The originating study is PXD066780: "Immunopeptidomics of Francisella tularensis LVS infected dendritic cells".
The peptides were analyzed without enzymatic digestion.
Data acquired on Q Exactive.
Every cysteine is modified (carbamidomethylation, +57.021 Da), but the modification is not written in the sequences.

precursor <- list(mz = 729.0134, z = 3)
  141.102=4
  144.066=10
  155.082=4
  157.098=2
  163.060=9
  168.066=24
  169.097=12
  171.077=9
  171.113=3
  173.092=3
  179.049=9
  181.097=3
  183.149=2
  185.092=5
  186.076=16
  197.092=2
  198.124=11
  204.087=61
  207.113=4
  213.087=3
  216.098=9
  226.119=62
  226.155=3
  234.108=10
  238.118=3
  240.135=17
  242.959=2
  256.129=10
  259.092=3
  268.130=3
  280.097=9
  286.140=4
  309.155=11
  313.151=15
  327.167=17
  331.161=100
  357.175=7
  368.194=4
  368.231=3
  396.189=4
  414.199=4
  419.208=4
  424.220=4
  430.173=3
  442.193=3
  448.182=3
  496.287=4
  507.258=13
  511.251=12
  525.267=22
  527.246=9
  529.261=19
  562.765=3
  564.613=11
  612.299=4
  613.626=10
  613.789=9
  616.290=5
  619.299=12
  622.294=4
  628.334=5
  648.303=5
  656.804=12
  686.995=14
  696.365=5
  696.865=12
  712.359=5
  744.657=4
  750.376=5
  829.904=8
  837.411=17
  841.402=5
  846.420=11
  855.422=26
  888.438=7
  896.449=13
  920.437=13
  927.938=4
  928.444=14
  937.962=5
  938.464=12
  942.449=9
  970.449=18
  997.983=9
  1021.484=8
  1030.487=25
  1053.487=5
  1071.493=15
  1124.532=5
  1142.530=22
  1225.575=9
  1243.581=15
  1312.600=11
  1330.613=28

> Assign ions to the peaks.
{"234.108": "y2", "331.161": "y3", "529.261": "y5", "616.290": "y6", "855.422": "y9", "942.449": "y10", "226.155": "b2", "368.231": "b4", "496.287": "b5", "712.359": "b7", "841.402": "b8", "970.449": "b9", "1071.493": "b10", "1142.530": "b11", "1243.581": "b12", "622.294": "b12++", "1330.613": "b13", "927.938": "b19++", "216.098": "y2-H2O", "313.151": "y3-H2O", "414.199": "y4-H2O", "511.251": "y5-H2O", "837.411": "y9-H2O", "240.135": "b5-NH3++", "1053.487": "b10-H2O", "527.246": "b10-H2O++", "562.765": "b11-H2O++", "1225.575": "b12-H2O", "1312.600": "b13-H2O", "656.804": "b13-H2O++", "141.102": "internal PA-CO", "155.082": "internal TA-H2O", "157.098": "internal SP-CO", "169.097": "internal PA", "173.092": "internal TA", "185.092": "internal SP", "198.124": "internal PQ-CO", "226.119": "internal PQ", "238.118": "internal SPA-H2O", "256.129": "internal SPA", "259.092": "internal EE", "268.130": "internal TSP-H2O", "286.140": "internal TSP", "309.155": "internal TPQ-H2O", "327.167": "internal TPQ", "357.175": "internal ATSP", "368.194": "internal PAAQ", "424.220": "internal PTPQ", "525.267": "internal PAASPT"}

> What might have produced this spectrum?
#1 KPAAQSEEETATSPAASPTPQS (confidence 99%)